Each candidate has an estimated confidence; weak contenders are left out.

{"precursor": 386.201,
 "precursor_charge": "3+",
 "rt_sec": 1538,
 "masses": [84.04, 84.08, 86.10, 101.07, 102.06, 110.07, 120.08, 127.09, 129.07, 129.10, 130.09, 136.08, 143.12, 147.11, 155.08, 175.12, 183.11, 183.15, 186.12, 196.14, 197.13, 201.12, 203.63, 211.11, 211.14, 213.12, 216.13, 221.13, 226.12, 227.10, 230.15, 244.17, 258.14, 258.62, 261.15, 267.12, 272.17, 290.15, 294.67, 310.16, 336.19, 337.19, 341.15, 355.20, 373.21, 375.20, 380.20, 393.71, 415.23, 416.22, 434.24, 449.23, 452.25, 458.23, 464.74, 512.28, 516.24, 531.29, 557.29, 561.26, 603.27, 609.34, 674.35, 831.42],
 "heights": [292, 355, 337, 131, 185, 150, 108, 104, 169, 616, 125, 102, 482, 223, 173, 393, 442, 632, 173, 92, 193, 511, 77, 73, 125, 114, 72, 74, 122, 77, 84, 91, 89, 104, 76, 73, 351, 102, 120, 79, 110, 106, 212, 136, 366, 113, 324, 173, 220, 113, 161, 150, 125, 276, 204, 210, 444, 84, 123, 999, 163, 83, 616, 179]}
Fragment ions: 84.04: immonium E-18, 84.08: immonium K-17, 102.06: a1, 129.10: y1-18, 130.09: y1-17, 147.11: y1, 201.12: a2, 211.11: b2-18, 258.14: y2-18, 294.67: y5^2+, 310.16: y9^3+, 355.20: y3-18, 373.21: y3, 464.74: y9^2+, 831.42: y8
Top hit: EVPGADSKPEK
Assignment confidence: secure
Monoisotopic mass: 1155.5772 Da; Intensity explained: 26%; Bond coverage: 5 of 10; Species: Mus musculus; Observed mass: 1155.581 Da

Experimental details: Material from Mus musculus was analysed. Sample details: genotype: wild type. Protease: trypsin. These are HCD spectra acquired on Q Exactive Plus.